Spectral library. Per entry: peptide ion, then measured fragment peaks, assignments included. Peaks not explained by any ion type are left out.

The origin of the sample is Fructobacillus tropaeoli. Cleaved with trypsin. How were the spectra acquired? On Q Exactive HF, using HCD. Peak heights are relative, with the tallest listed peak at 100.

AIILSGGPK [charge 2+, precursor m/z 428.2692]
70.07	4	P immonium
84.08	5	K-NH3 immonium
86.10	100	L/I immonium
129.10	6	y1-H2O
130.09	1	y1-NH3
147.11	3	y1
157.13	74	a2
185.13	23	b2
199.18	9	II-CO internal
226.16	4	y2-H2O
227.18	4	II internal
244.17	13	y2
298.21	2	b3
301.19	6	y3
358.21	7	y4
445.24	23	y5
540.32	1	y6-H2O
558.32	22	y6
671.41	26	y7
Probability correct: 99%

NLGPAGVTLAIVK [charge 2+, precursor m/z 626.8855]
70.07	36	P immonium
72.08	28	V immonium
84.08	6	K-NH3 immonium
86.10	99	L/I immonium
87.06	8	a1
127.09	15	GP-CO internal
129.10	11	y1-H2O
130.09	6	y1-NH3
141.10	9	PA-CO internal
147.11	17	y1
155.08	15	GP internal
169.10	7	PA internal
185.17	11	IV-CO internal
200.14	100	a2
211.11	12	b2-NH3
213.16	5	IV internal
226.12	16	GPA internal
228.13	55	b2
246.18	13	y2
268.13	7	b3-NH3
285.16	12	b3
325.19	6	PAGV internal
430.30	7	y4
484.81	5	y10^2+
644.43	12	y6
800.52	5	y8
Probability correct: 99%